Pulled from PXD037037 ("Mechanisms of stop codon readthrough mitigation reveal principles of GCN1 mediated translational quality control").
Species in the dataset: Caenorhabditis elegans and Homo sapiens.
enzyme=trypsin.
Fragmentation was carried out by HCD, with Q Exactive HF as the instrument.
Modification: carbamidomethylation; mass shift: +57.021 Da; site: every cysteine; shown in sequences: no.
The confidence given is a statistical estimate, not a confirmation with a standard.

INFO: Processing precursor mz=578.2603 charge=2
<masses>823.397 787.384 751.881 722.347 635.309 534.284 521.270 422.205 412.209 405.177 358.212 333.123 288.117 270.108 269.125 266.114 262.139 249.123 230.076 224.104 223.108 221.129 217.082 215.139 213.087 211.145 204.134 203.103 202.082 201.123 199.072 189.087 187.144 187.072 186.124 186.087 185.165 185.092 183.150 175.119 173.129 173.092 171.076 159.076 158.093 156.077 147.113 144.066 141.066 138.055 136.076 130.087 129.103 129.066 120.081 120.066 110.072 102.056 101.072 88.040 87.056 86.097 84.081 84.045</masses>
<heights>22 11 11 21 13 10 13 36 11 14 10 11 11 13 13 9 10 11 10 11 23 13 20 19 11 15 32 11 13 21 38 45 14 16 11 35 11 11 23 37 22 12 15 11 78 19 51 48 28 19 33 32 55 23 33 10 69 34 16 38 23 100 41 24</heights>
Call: NAM(ox)TSNVW(diox)GK
Estimated confidence: 90%
Other possibilities: none close
Calculated mass: 1154.5026 Da | Mass error: +3.0 ppm | Explained intensity: 33% | Bond coverage: 8 of 9 | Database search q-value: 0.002 | Protein: Galectin (lec-5, G5EFI4) | Position in protein: 236-245 | Species: Caenorhabditis elegans | Order not shown by the fragments: N1-A2
Annotation: a2 158.093, y1-H2O 129.103, y1 147.113, imm(K-NH3) 84.081, y3 422.205, b2 186.087, y2 204.134, y1-NH3 130.087, a1 87.056, y7 823.397, y6 722.347, y3-NH3 405.177, b3-CH4SO 269.125, y4 521.270, y5 635.309, b3 333.123, y2-H2O 186.124